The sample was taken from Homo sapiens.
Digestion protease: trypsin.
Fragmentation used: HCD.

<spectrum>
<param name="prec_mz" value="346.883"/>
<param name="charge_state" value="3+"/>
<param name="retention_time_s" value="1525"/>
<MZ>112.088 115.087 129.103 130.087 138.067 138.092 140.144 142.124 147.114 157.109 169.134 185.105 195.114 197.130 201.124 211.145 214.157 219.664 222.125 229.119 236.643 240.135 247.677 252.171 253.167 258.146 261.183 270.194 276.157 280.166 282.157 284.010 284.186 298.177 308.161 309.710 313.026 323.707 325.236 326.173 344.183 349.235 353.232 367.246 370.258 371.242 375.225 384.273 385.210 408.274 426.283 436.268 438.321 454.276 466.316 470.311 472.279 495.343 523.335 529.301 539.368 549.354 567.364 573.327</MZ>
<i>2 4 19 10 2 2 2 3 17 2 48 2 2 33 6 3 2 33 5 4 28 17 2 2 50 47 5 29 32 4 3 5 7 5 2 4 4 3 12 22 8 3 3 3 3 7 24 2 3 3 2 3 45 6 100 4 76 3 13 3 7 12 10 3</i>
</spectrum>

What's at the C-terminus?
K, lysine.

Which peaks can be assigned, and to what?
{"y1": 147.11, "y2": 276.16, "y3": 375.23, "y4": 472.28, "y4++": 236.64, "y5": 573.33, "b2": 270.19, "b3": 367.25, "b4": 466.32, "b5": 567.36, "b5++": 284.19, "y1-H2O": 129.10, "y1-NH3": 130.09, "y2-H2O": 258.15, "y8-H2O++": 454.28, "b2-NH3": 253.17, "b3-H2O": 349.24, "b5-H2O": 549.35, "b6-H2O++": 323.71, "a4": 438.32, "a5": 539.37, "internal PV-CO": 169.13, "internal PV": 197.13, "internal VT": 201.12, "internal VE": 229.12, "internal PVT-H2O": 280.17, "internal PVT": 298.18, "internal PVE-H2O": 308.16, "internal PVE": 326.17, "internal RPV": 353.23, "imm R-NH3": 112.09}

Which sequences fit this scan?
IRPVTPVEK [high, 99%]

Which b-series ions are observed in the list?
b2, b3, b4 and b5.

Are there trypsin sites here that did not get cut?
Zero.

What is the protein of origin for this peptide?
Ciliary microtubule inner protein 1 (CIMIP1, Q9H1P6), residues 73 to 81.